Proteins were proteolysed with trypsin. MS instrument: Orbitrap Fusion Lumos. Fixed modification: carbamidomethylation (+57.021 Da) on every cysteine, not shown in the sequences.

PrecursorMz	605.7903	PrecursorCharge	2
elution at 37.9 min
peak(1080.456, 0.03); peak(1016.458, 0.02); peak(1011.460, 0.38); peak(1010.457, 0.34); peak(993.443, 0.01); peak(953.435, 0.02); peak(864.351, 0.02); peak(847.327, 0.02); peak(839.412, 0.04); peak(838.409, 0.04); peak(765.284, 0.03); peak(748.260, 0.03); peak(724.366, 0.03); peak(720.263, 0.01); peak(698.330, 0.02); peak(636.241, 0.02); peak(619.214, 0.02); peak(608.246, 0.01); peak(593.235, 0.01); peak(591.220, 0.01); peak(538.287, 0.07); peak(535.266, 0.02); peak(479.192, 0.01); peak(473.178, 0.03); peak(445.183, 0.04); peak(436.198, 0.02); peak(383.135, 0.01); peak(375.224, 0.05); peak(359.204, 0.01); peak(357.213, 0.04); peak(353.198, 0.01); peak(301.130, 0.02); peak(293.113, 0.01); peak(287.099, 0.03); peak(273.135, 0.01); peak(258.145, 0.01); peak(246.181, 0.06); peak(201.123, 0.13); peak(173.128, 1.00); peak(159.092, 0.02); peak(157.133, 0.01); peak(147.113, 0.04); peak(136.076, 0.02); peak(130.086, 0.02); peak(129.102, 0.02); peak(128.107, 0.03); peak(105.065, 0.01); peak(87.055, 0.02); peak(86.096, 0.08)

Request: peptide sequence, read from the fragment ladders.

A neutral mass of 1209.566 Da follows from the precursor at m/z 605.7903 with charge 2+.

From the C-terminus, the y series, with water plus one proton (19.018) as its origin:
y1 147.113: +128.095 = K
y2 246.181: +99.068 = V
y3 375.224: +129.043 = E
y4 538.287: +163.063 = Y
y5 724.366: +186.079 = W
y6 838.409: +114.043 = N
y7 953.435: +115.026 = D
y8 1010.457: +57.022 = G
Delta mass, final y ion to intact peptide (MH+): 200.12 = a gap, perhaps L/I + S, or T + V

From a start of one proton (1.007), the b ions read from the N-terminal end:
b2 201.123: +200.116 = a gap, perhaps L/I + S, or T + V
b3 258.145: +57.022 = G

Combined: <200.116>GDNWYEVK. These steps give only the mass of each gap.

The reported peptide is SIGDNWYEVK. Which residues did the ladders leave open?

200.116 Da is SI, whose residues add up to 200.116.
The peptide's calculated mass is 1209.567 Da.

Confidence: 99%
Assigned peaks: y1 = 147.113, y2 = 246.181, y3 = 375.224, y4 = 538.287, y5 = 724.366, y6 = 838.409, y7 = 953.435, y8 = 1010.457, b2 = 201.123, b3 = 258.145, y1-H2O = 129.102, y1-NH3 = 130.086, y3-H2O = 357.213, a2 = 173.128, int(NW-CO) = 273.135, int(GDN) = 287.099, int(YE) = 293.113, int(NW) = 301.130, int(GDNW) = 473.178, int(WYE) = 479.192, int(NWYE) = 593.235, immonium L/I = 86.096, immonium N = 87.055, immonium Y = 136.076, immonium W = 159.092, y6 13C = 839.412, y8 13C = 1011.460